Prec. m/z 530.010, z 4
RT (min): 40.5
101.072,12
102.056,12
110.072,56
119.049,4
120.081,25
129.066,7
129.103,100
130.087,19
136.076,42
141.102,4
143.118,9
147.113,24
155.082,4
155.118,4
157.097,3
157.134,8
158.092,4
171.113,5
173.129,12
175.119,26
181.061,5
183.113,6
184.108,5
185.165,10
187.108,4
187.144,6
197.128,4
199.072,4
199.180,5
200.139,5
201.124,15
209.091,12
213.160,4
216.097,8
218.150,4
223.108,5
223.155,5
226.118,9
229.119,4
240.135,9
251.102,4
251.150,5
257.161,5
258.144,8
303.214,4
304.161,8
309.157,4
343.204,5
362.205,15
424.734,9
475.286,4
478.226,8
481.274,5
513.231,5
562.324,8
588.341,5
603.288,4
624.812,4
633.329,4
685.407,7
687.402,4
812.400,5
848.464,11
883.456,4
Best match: NKNEC[Carbamidomethyl]SLHIHASYSISQK at M+1 0.50 or NKN[Deamidated]EC[Carbamidomethyl]SLHIHASYSISQK 0.25 or N[Deamidated]KNEC[Carbamidomethyl]SLHIHASYSISQK 0.10
From protein: Sortilin (SORT1, Q99523)
Location: 454-471
Interpreted peaks, assuming the first: 147.113 [y_1 +K]; 362.205 [y_3 +SQ]; 475.286 [y_4 +I]; 562.324 [y_5 +S]; 812.400 [y_7 +SY]; 883.456 [y_8 +A]; 129.103 [y_1-H2O]; 130.087 [y_1-NH3]; 257.161 [y_2-H2O]; 258.144 [y_2-NH3]; 226.118 [b_2-NH3]; 101.072 [imm Q]; 102.056 [imm E]; 110.072 [imm H]; 136.076 [imm Y]

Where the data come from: Organism(s): Homo sapiens. The sample: material: peripheral blood mononuclear cells; treatment: inflammatory stimulation; extract: cytoplasmic protein fraction; method: Q Exactive, shotgun LC-MS/MS. Enzymatic digestion was performed using trypsin. Fragmentation: HCD.